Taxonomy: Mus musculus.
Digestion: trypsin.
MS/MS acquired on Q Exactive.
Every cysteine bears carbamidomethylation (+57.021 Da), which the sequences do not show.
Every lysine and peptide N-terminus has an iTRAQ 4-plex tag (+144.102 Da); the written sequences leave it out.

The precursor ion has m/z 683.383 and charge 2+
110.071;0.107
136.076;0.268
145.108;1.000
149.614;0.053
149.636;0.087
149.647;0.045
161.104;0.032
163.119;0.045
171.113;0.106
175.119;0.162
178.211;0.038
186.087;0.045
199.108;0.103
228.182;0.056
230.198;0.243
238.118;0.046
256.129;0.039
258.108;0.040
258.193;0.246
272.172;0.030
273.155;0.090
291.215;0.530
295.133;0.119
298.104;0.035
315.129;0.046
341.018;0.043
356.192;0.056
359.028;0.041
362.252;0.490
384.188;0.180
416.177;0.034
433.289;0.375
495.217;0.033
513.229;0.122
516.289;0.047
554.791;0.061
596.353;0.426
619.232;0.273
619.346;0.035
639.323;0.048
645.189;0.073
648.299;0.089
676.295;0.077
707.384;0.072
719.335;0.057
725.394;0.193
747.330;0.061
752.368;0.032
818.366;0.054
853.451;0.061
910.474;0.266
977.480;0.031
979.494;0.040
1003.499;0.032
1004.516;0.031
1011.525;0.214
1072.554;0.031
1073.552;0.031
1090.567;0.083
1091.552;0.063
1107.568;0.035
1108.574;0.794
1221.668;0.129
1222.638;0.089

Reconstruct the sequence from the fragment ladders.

The precursor has m/z 683.383 and charge 2+, which gives a neutral mass of 1364.751 Da.

Starting from water plus a proton (19.018), the y series reads from the C-terminus:
y1 291.215: +272.197 = K(+144.10)
y2 362.252: +71.037 = A
y3 433.289: +71.037 = A
y4 596.353: +163.064 = Y
y5 725.394: +129.041 = E
y6 853.451: +128.057 = Q
y7 910.474: +57.023 = G
y8 1011.525: +101.051 = T
y9 1108.574: +97.049 = P
Remainder from the last y ion to MH+: 257.18 = L/I with the terminal +144.10

Starting from a proton (1.007), the b series reads from the N-terminus:
b1 258.193: +257.186 = L/I with the terminal +144.10
b(n) 1004.516: +746.323 = a gap, not read here
The last b ion falls 343.23 short of MH+ minus water, which corresponds to possibly A + K(+144.10)

The spectrum matches IPTGQEYAAK, whose calculated mass is 1364.754 Da. The masses do not tell L from I, so that choice is not read from the ladders.

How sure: 99%
Ion assignments:
- Y immonium, 136.076
- whole tag, 145.108
- PT-CO internal, 171.113
- GQ internal, 186.087
- PT internal, 199.108
- a1, 230.198
- PTG-H2O internal, 238.118
- PTG internal, 256.129
- QE internal, 258.108
- b1, 258.193
- y1, 291.215
- GQE internal, 315.129
- y2, 362.252
- PTGQ internal, 384.188
- TGQE internal, 416.177
- y3, 433.289
- PTGQE internal, 513.229
- y9^2, 554.791
- y4, 596.353
- PTGQEY internal, 676.295
- y5-H2O, 707.384
- y5, 725.394
- y6, 853.451
- y7, 910.474
- b8, 1004.516
- y8, 1011.525
- y9-H2O, 1090.567
- y9-NH3, 1091.552
- y9, 1108.574